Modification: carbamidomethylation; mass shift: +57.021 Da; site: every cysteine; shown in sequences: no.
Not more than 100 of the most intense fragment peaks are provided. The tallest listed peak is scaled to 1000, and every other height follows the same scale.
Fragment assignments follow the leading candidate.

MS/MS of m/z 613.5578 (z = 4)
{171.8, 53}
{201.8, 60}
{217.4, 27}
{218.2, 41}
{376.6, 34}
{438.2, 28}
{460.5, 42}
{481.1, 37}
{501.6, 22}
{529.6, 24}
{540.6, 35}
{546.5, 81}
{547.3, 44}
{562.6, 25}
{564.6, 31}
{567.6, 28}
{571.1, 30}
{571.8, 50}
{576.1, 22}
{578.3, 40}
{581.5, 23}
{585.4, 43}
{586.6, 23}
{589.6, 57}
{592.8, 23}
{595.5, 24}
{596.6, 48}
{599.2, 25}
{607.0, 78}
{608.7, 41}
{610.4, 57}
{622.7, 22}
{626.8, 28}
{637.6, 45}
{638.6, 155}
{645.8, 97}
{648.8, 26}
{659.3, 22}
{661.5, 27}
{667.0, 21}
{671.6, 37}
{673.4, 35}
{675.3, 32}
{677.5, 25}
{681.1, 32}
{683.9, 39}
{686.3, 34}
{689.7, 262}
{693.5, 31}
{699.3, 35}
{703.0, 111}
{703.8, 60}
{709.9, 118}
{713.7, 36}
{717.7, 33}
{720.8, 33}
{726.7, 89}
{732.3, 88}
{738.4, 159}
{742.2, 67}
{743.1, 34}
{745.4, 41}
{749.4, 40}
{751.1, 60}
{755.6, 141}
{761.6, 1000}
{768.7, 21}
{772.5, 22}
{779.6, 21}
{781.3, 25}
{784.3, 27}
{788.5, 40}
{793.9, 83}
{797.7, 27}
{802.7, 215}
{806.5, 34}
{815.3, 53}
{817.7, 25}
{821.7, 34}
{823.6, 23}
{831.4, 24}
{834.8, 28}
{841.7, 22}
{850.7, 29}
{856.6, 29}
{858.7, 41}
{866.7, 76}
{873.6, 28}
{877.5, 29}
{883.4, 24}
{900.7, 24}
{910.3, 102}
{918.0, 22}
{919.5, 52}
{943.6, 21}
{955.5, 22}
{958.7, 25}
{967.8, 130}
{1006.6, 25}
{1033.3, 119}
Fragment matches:
ion	m/z
y14^2	802.7
y13^2	738.4
y11^2	638.6
y17^2	967.8
y18^2	1033.3
y12^2	703.0
y16^2	910.3
y19^3	732.3
y9^2	546.5
y7	873.6
ID: AVSEMDSKQAEAIMSPQFIGRR
Reliability: near certain
Monoisotopic mass: 2450.2046 Da | Bond coverage: 10 of 21 | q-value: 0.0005 | Source protein: Tyrosine 3-monooxygenase (TH, A0A6J0T7A0) | Organism: Pogona vitticeps | Measured neutral mass: 2450.202 Da

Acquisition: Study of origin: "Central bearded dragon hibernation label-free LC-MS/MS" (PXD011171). Species: Pogona vitticeps. Tissue homogenized in RIPA buffer with protease inhibitors, trypsin digestion, nanoLC C18 60 min gradient, Orbitrap Fusion Lumos positive DDA, HCD with ion-trap MS2, label-free quantification, Mascot search. Enzyme: trypsin. Tandem mass spectra were obtained on Orbitrap Fusion Lumos. Fragment tolerance: 0.5 m/z.